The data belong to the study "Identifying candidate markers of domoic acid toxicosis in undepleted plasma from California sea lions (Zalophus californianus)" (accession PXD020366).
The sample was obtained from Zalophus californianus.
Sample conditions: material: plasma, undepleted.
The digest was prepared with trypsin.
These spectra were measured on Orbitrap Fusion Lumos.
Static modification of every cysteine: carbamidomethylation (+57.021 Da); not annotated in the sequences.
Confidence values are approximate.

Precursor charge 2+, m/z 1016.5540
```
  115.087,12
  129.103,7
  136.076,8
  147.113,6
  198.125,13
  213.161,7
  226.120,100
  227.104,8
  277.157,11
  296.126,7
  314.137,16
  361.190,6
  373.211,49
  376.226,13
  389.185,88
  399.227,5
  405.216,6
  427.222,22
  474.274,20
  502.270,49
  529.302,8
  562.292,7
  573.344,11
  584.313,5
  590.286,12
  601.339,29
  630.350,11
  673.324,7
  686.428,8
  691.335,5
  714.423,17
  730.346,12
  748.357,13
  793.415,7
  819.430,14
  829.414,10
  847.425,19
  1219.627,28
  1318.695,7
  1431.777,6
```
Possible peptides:
- PQYLVLVPSELYTGVPEK | 0.99
Elemental formula: C96H150N20O28 | Calculated monoisotopic mass: 2031.0928 Da | Mass error: +0.3 ppm | Bonds covered: 11 of 17 | From protein: Pregnancy zone protein-like isoform X1 (LOC113922136, A0A6J2D000) | Position in protein: 28-45 | Precursor neutral mass: 2031.093 Da
Fragment annotation:
mz,ion
129.10,y1-H2O
136.08,imm. Y
147.11,y1
198.13,a2
213.16,int(LV)
226.12,b2
227.10,int(PE)
277.16,int(YL)
296.13,int(PSE-H2O)
314.14,int(PSE)
361.19,a3
373.21,y3
376.23,int(YLV)
389.19,b3
405.22,int(QYL)
427.22,int(PSEL)
474.27,a4
502.27,b4
529.30,y5
573.34,a5
584.31,b5-NH3
590.29,int(PSELY)
601.34,b5
630.35,y6
686.43,a6
691.34,int(PSELYT)
714.42,b6
793.42,y7
1219.63,y11
1318.70,y12
1431.78,y13